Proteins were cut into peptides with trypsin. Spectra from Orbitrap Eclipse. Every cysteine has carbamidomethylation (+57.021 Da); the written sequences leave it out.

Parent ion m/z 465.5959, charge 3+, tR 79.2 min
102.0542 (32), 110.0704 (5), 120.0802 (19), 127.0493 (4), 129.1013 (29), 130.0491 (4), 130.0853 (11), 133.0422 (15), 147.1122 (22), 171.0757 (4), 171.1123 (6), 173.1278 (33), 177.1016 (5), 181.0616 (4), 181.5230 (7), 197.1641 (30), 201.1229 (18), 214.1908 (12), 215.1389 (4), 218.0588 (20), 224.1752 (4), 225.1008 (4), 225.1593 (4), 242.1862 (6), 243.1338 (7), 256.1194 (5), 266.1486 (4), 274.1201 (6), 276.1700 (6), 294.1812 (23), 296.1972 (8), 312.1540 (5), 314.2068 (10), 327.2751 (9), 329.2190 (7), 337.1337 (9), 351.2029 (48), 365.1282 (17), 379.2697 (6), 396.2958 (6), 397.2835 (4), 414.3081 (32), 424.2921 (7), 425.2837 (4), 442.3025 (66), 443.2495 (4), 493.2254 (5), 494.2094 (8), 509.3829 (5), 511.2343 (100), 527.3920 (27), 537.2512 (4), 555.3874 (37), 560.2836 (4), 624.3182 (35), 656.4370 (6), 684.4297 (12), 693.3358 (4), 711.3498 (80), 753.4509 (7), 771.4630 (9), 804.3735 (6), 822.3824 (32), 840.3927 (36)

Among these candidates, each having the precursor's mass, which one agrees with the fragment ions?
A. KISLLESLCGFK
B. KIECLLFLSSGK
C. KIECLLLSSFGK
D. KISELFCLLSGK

Answer: A

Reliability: high
Fragment ions:
102.05 imm E
120.08 imm F
129.10 y1-H2O
130.09 y1-NH3
133.04 imm C(cam)
147.11 y1
173.13 IS-CO internal
201.12 IS internal
214.19 a2
215.14 LE-CO internal
218.06 CG internal
224.18 b2-H2O
225.16 b2-NH3
242.19 b2
243.13 LE internal
256.12 y4 2+
274.12 LC internal
276.17 y2-H2O
294.18 y2
296.20 ISL-H2O internal
314.21 ISL internal
329.22 b3
351.20 y3
365.13 CGF internal
414.31 a4
424.29 b4-H2O
442.30 b4
443.25 SLLE internal
493.23 y4-H2O
494.21 y4-NH3
511.23 y4
527.39 a5
555.39 b5
624.32 y5
656.44 a6
684.43 b6
693.34 y6-H2O
711.35 y6
753.45 b7-H2O
771.46 b7
822.38 y7-H2O
840.39 y7